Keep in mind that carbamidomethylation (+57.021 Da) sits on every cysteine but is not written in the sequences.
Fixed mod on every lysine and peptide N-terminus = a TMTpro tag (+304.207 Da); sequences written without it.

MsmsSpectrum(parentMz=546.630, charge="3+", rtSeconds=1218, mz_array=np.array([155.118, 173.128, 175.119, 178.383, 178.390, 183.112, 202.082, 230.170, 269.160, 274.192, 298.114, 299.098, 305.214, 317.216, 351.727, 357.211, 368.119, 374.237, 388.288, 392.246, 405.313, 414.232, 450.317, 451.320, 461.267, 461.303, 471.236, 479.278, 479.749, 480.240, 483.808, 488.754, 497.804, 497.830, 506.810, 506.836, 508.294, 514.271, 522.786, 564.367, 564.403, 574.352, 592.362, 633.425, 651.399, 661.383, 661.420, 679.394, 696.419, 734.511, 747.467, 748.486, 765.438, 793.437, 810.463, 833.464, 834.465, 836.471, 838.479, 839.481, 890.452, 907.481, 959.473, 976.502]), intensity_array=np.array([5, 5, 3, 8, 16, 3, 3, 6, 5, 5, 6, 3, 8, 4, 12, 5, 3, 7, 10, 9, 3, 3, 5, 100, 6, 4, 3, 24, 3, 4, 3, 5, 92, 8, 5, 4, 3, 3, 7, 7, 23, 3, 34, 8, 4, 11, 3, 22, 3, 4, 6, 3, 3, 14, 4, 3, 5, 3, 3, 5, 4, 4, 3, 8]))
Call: SSLSNNS[+79.9663]LK
Match probability: 99%
Mods: phosphorylation on S7
Elemental formula: C54[13C]14H119N14[15N]4O25P
Calculated monoisotopic mass: 1636.8682 Da
Explained intensity: 53%
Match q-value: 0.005
Protein match: Ankyrin repeat domain 50 (Ankrd50, F7BE84)
Organism: Mus musculus
Neutral mass: 1636.868 Da
Order taken from the database: none
Fragment ions:
mz,ion
451.320,y1
592.362,b3
479.278,b2
564.403,y2
679.394,b4
793.437,b5
661.383,b4-H2O
392.246,b1
633.425,y3-H3PO4
305.214,intact tag
976.502,b7-H3PO4
374.237,y4-H3PO4++
564.367,a3
461.267,b2-H2O
747.467,y4-H3PO4
274.192,y2-NH3++
890.452,b6-NH3
907.481,b6
317.216,y3-H3PO4++
651.399,a4
574.352,b3-H2O
202.082,int(SN)
765.438,a5

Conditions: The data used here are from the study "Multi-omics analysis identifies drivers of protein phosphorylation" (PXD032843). The sample under study is from Mus musculus. Recorded for this sample: strain: Collaborative Cross strains (mixed in multiplex); material: kidney; treatment: fasted 6 hours; extract: Fe-NTA phosphopeptide enrichment; multiplexed samples: male and female mice of 58 Collaborative Cross strains plus pooled reference. The proteins had been digested by trypsin. Fragmentation mode: HCD.